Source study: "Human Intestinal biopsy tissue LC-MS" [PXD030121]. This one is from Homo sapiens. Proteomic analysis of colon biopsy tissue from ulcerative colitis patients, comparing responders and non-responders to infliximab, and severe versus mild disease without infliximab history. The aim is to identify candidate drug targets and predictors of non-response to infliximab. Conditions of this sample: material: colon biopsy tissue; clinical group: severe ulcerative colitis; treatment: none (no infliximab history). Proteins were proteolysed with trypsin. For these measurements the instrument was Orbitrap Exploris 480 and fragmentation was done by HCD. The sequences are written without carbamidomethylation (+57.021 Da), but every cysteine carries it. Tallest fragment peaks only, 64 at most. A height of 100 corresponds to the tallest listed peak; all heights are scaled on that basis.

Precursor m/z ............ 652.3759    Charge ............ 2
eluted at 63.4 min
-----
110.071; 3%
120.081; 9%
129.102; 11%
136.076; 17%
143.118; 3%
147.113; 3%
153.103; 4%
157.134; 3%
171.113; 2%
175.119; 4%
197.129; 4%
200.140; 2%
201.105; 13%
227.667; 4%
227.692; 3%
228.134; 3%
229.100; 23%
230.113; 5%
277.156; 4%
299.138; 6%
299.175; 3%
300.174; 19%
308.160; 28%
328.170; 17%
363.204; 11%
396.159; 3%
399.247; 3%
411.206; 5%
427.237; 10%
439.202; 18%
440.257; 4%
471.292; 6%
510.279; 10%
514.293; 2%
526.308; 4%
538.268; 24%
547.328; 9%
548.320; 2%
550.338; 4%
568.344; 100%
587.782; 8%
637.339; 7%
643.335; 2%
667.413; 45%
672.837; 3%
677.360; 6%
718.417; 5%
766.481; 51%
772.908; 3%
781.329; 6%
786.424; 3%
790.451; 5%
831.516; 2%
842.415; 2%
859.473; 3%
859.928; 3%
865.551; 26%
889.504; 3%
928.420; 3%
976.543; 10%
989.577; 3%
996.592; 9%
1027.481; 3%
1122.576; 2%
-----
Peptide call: [Glu->pyro-Glu]-EVPMVVVPPVGAK (prob. 75%)
Neutral mass: 1302.737 Da
Peak labels:
-----
110.071; 3% unknown
120.081; 9% unknown
129.102; 11% y1-H2O
136.076; 17% unknown
143.118; 3% unknown
147.113; 3% y1
153.103; 4% unknown
157.134; 3% unknown
171.113; 2% unknown
175.119; 4% unknown
197.129; 4% internal VP
200.140; 2% y2-H2O
201.105; 13% internal PM-CO
227.667; 4% unknown
227.692; 3% unknown
228.134; 3% internal VGA
229.100; 23% internal PM
230.113; 5% unknown
277.156; 4% unknown
299.138; 6% unknown
299.175; 3% unknown
300.174; 19% unknown
308.160; 28% b3
328.170; 17% internal VPM
363.204; 11% unknown
396.159; 3% unknown
399.247; 3% unknown
411.206; 5% a4
427.237; 10% internal VPMV
439.202; 18% b4
440.257; 4% unknown
471.292; 6% y5
510.279; 10% unknown
514.293; 2% unknown
526.308; 4% internal PMVVV
538.268; 24% b5
547.328; 9% y11^2+
548.320; 2% unknown
550.338; 4% unknown
568.344; 100% y6
587.782; 8% unknown
637.339; 7% b6
643.335; 2% unknown
667.413; 45% y7
672.837; 3% unknown
677.360; 6% unknown
718.417; 5% unknown
766.481; 51% y8
772.908; 3% unknown
781.329; 6% unknown
786.424; 3% unknown
790.451; 5% unknown
831.516; 2% unknown
842.415; 2% unknown
859.473; 3% unknown
859.928; 3% unknown
865.551; 26% y9
889.504; 3% unknown
928.420; 3% unknown
976.543; 10% unknown
989.577; 3% unknown
996.592; 9% y10
1027.481; 3% unknown
1122.576; 2% unknown
-----